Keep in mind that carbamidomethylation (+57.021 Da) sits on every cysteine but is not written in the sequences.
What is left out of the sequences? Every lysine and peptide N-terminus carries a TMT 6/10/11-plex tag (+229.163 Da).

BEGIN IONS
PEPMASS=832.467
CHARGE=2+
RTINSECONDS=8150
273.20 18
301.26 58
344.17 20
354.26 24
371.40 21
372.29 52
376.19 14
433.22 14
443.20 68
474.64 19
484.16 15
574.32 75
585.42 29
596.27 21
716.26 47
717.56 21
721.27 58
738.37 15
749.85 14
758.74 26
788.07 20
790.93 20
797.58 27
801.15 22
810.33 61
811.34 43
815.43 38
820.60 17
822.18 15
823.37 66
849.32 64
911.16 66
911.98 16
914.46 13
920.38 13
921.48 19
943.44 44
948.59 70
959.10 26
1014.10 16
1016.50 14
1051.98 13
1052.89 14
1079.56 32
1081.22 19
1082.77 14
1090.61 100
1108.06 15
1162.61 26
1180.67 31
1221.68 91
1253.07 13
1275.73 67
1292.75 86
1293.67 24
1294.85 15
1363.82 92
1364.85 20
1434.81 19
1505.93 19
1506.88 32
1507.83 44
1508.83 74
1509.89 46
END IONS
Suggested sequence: AAAMFQVMTLPVR
Conf.: 99%
Other candidates: none found
Mods: only the fixed ones | Bond coverage: 10 of 12 | Protein's organism: Paratrimastix pyriformis | Observed mass: 1662.919 Da
Explained peaks:
ion	m/z
y3+	371.40
y4+	484.16
y5+	585.42
y6+	716.26
y7+	815.43
y8+	943.44
y9+	1090.61
y10+	1221.68
y11+	1292.75
y12+	1363.82
b1+	301.26
b2+	372.29
b3+	443.20
b4+	574.32
b5+	721.27
b6+	849.32
b7+	948.59
b8+	1079.56
b9+	1180.67
b9-H2O+	1162.61
a1+	273.20
a2+	344.17
b2-H2O+ or y3-NH3+	354.26
b10-H2O+ or y11-NH3+	1275.73
precursor-H2O++	823.37
y12+ M+1	1364.85

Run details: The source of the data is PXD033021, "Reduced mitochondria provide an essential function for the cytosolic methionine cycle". The sample derives from Paratrimastix pyriformis. Recorded for this sample: material: cells; tmt channels: differential centrifugation subcellular fractions (LOPIT). Protein cleavage by trypsin. Fragmentation was carried out by CID, with Orbitrap Fusion as the instrument. The fragment scans are low resolution (about ±0.5 m/z).